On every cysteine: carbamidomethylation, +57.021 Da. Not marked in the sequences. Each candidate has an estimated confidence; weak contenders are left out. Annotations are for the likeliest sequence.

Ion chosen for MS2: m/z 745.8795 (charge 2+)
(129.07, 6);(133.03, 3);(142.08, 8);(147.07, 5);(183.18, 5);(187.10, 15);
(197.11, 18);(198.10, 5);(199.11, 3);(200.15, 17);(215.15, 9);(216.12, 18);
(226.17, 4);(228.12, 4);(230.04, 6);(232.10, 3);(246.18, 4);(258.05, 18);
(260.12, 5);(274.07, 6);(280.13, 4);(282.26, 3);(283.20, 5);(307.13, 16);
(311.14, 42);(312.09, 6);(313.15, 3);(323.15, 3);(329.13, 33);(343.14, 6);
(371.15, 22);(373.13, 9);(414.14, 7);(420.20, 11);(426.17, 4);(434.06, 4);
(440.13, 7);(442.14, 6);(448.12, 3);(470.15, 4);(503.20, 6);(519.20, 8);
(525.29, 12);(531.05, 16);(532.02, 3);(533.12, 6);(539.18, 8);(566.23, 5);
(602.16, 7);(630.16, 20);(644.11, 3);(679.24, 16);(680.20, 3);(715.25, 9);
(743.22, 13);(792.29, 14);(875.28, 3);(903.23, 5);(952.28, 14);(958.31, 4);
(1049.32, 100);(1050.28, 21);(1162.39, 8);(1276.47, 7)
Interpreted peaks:
147.07: y1 +K
307.13: y2 +C
420.20: y3 +L
519.20: y4 +V
679.24: y5 +C
792.29: y6 +I
952.28: y7 +C
1049.32: y8 +P
525.29: y8^2
1162.39: y9 +L
1276.47: y10 +N
215.15: b2 +IT
329.13: b3 +N
442.14: b4 +L
539.18: b5 +P
129.07: y1-H2O
197.11: b2-H2O
311.14: b3-H2O
187.10: a2
414.14: a4
680.20: y5 13C
1050.28: y8 13C
Top hit: ITNLPCICVLCK [0.99]
Molecular formula: C63H111N17O18S3
Monoisotopic mass: 1489.7455 Da
Mass error: -0.7 ppm
Backbone bonds with an ion: 10 of 11
Residues whose order the peaks leave open: I1-T2

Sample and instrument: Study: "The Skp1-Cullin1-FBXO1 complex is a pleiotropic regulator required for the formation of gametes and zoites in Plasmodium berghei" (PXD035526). The material is from Plasmodium berghei anka. Formaldehyde-fixed parasites lysed in RIPA, anti-HA magnetic bead immunoprecipitation, on-bead urea reduction/alkylation and trypsin digestion, C18 desalting; nanoLC-ESI-MS/MS DDA on Q Exactive Plus or Orbitrap Fusion Lumos, 90 min C18 gradient. Experimental condition: strain: ANKA; extract: anti-HA co-immunoprecipitation. Low-resolution MS/MS; allow 0.5 m/z on fragment masses.